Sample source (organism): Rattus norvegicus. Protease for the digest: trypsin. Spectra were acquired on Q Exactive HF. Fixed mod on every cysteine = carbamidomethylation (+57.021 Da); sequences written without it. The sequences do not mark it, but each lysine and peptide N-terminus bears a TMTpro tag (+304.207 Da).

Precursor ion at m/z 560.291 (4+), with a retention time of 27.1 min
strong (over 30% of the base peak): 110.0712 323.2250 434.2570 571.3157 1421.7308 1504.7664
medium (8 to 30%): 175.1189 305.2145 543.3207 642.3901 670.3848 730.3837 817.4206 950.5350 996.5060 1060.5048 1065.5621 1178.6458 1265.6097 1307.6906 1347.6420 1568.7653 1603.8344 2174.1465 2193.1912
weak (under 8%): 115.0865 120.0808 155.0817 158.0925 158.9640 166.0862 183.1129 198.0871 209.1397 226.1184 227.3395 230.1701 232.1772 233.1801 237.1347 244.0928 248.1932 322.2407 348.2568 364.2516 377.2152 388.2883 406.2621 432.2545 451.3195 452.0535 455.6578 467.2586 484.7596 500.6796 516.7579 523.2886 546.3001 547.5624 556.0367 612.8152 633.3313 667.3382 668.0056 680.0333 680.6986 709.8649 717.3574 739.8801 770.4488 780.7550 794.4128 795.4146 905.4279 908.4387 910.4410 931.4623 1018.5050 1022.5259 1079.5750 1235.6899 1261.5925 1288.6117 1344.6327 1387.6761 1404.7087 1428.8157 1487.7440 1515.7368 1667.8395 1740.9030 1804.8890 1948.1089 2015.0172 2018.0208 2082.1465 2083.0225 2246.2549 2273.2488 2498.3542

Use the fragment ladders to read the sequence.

Precursor neutral mass is 2237.135 Da (m/z 560.291, charge state 4+).

Here is the y series, read from the C-terminus and starting from water plus a proton (19.018):
y1 175.1189: +156.1011 = R
y ion 950.5350: +775.4161 = a gap, not read here
y ion 1065.5621: +115.0271 = D
y ion 1178.6458: +113.0837 = L/I
y ion 1307.6906: +129.0448 = E
y ion 1421.7308: +114.0402 = N
y ion 1568.7653: +147.0345 = M(+15.99)
y ion 1667.8395: +99.0742 = V
y ion 1804.8890: +137.0495 = H
Delta mass, final y ion to intact peptide (MH+): 433.25 = E with the terminal +304.21

The b ions, taken from the N-terminus, build up from a proton (1.007):
b1 434.2570: +433.2497 = E with the terminal +304.21
b2 571.3157: +137.0587 = H
b3 670.3848: +99.0691 = V
b4 817.4206: +147.0358 = M(+15.99)
b5 931.4623: +114.0417 = N
b6 1060.5048: +129.0425 = E
b8 1288.6117: +228.1069 = a gap that could be D + L/I, or E + V, or M + P

These steps get as far as EHVM(ox)NELD[775.4161]R, leaving the gaps open. L is written for L/I.

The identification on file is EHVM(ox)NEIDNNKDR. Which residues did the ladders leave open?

NNK(tmtpro)D weighs 775.415, for the gap of 775.4161.
Its calculated mass is 2237.136 Da, and the precursor gives 2237.135.

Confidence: almost certain, 99%
What each peak is: b2 at 571.3157; Imm-H at 110.0712; b1 at 434.2570; y10-CH4SO at 1504.7664; y9 at 1421.7308; a2 at 543.3207; y1 at 175.1189; b3 at 670.3848; y5 at 950.5350; y6 at 1065.5621; a3 at 642.3901; y11-CH4SO at 1603.8344; y10 at 1568.7653; b6 at 1060.5048; y8 at 1307.6906; whole tag at 305.2145; y7 at 1178.6458; b6-CH4SO at 996.5060; b4 at 817.4206; b5 at 931.4623; y12 at 1804.8890; y9-NH3 at 1404.7087; a1 at 406.2621; b8 at 1288.6117; int(HV-CO) at 209.1397; y12-CH4SO at 1740.9030; int(HV) at 237.1347; y11 at 1667.8395; y1-NH3 at 158.0925; int(NE) at 244.0928; parent-NH3++++ at 556.0367; y5-NH3++ at 467.2586